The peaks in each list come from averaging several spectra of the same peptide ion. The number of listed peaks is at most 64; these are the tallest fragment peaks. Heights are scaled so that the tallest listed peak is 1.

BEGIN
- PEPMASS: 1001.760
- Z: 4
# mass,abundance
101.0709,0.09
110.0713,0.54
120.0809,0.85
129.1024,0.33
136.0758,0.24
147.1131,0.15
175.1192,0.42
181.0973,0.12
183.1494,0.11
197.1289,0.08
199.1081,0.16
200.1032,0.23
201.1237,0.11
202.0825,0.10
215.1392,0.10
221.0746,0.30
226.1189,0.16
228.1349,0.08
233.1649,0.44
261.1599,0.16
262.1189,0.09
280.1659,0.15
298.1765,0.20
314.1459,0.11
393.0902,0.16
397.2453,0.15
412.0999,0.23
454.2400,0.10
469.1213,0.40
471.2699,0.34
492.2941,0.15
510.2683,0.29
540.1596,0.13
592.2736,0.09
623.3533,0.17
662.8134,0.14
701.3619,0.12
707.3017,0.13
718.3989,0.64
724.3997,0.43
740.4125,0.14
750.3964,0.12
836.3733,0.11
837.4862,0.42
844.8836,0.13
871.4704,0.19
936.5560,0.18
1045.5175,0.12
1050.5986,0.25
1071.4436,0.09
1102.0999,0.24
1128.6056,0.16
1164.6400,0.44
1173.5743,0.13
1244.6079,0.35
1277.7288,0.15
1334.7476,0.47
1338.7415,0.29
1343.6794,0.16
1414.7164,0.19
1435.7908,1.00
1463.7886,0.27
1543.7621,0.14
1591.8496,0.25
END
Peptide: LFNN[+0.9840]KPDEHLDYSNIPTVVFSHPPIGTVGLTEPQAR
Confidence: possible
Not ruled out: LFN[+0.9840]NKPDEHLDYSNIPTVVFSHPPIGTVGLTEPQAR - possible
Same sequence; the site is what is uncertain.
Source protein: Glutathione reductase (gor, P06715); Taxon: Escherichia coli
Peak identities (first sequence):
175.1192 → y1+
471.2699 → y4+
701.3619 → y6+
871.4704 → y8+
1128.6056 → y11+
1338.7415 → y13+
1435.7908 → y14+
718.3989 → y14++
1102.0999 → y21++
261.1599 → b2+
662.8134 → b11++
844.8836 → b14++
454.2400 → y4-NH3+
836.3733 → b14-NH3++
233.1649 → a2+
181.0973 → internal PT-H2O
197.1289 → internal LT-H2O
199.1081 → internal PT
200.1032 → internal QA
201.1237 → internal TV
202.0825 → internal SN
215.1392 → internal LT
226.1189 → internal PQ
228.1349 → internal NI
262.1189 → internal FN
280.1659 → internal PTV-H2O
298.1765 → internal PTV
397.2453 → internal PTVV
592.2736 → internal PDEHL
707.3017 → internal PDEHLD
101.0709 → immonium Q
110.0713 → immonium H
120.0809 → immonium F
136.0758 → immonium Y

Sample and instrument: The sample comes from Escherichia coli. For these spectra the fragmentation method was HCD.